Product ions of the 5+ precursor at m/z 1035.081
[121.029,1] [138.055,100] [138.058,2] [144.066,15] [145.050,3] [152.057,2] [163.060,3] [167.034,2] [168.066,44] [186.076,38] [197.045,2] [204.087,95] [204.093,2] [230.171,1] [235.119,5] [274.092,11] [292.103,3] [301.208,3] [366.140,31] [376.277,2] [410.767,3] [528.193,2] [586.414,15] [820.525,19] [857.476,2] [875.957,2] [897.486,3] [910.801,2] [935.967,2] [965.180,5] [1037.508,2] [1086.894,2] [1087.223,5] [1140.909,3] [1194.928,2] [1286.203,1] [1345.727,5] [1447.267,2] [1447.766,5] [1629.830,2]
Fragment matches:
m/z 376.277: y1 +K(+229.16)
m/z 586.414: y3 +PI
m/z 820.525: y5 +PH
m/z 410.767: y5^2+
m/z 301.208: b1 +(+229.16)-A
m/z 138.055: ox HexNAc fragment
m/z 144.066: ox HexNAc fragment
m/z 168.066: ox HexNAc-2H2O
m/z 186.076: ox HexNAc-H2O
m/z 204.087: ox HexNAc
m/z 274.092: ox NeuAc-H2O
m/z 292.103: ox NeuAc
m/z 366.140: ox HexHexNAc
m/z 528.193: ox Hex2HexNAc
m/z 897.486: Y1^3+
m/z 965.180: Y2^3+
m/z 1345.727: Y1^2+
m/z 1447.267: Y2^2+
m/z 235.119: int PH
m/z 230.171: whole tag
m/z 1447.766: Y2^2+ iso1
ID: (+229.16)-APEPVEIRENSTDPHPIK(+229.16) with an N-glycan of about 2684 Da, composition not settled (fairly confident, 90%)
Observed mass: 5170.369 Da

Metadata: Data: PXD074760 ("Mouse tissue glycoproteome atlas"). The sample is from Mus musculus. RIPA lysis, acetone precipitation, reduction/alkylation, trypsin digestion, TMT11plex labelling per tissue (5 male, 5 female, pooled reference), ZIC-HILIC glycopeptide enrichment; nanoLC on Aurora column, Orbitrap Exploris 240, positive DDA, stepped HCD for glycopeptides. Sample details: strain: C57BL/6N; material: small intestine; extract: glycopeptide enriched (ZIC-HILIC); sex: 5 male and 5 female mice plus pooled reference in one TMT set. The proteins underwent trypsin digestion. The mass spectrometer used was Orbitrap Exploris 240, with HCD as the fragmentation method.